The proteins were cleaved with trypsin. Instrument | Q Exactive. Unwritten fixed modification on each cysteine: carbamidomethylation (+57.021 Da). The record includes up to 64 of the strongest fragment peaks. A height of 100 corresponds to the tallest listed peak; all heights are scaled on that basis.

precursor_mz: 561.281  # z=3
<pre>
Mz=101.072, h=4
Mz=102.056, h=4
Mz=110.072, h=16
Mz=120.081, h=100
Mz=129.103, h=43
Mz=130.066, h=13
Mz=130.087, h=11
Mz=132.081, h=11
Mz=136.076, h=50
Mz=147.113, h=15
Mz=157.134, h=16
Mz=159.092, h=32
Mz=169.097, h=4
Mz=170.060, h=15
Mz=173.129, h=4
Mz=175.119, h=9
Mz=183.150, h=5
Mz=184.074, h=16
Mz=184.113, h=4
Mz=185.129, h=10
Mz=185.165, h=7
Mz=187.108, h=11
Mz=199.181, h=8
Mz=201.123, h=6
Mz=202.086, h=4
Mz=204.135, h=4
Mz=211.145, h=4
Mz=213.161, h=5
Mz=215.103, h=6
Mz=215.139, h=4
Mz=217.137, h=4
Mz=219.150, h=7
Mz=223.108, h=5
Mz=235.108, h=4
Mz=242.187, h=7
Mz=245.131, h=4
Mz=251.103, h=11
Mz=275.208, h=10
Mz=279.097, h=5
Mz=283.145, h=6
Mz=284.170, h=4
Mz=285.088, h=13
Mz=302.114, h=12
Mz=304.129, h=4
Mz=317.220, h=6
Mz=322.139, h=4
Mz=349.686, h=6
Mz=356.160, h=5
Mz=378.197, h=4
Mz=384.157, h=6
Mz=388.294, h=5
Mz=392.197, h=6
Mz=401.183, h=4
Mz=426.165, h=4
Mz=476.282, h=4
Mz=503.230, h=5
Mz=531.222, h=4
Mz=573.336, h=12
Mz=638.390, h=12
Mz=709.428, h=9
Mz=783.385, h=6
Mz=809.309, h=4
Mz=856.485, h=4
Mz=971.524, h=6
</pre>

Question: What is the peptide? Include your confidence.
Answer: WDVFYDFASYLKK (confident)

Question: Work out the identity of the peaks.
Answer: immonium F 120.08, y1-H2O 129.10, y1-NH3 130.09, immonium Y 136.08, y1 147.11, immonium W 159.09, int(DV-CO) 187.11, int(DV) 215.10, int(SY-CO) 223.11, int(LK) 242.19, int(SY) 251.10, y2 275.21, int(YD) 279.10, b2 302.11, int(ASY-H2O) 304.13, int(ASY) 322.14, y3 388.29, b3 401.18, int(FYD) 426.17, y5 638.39, y6 709.43, y7 856.49, y8 971.52

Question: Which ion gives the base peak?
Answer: Assignment for m/z 120.081: immonium F, i.e. the immonium ion of phenylalanine.

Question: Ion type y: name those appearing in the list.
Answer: y1, y2, y3, y5, y6, y7 and y8.

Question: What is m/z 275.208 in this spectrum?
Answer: The ion y2 gives the peak at m/z 275.208; it corresponds to the last 2 residues (KK), charge 1+.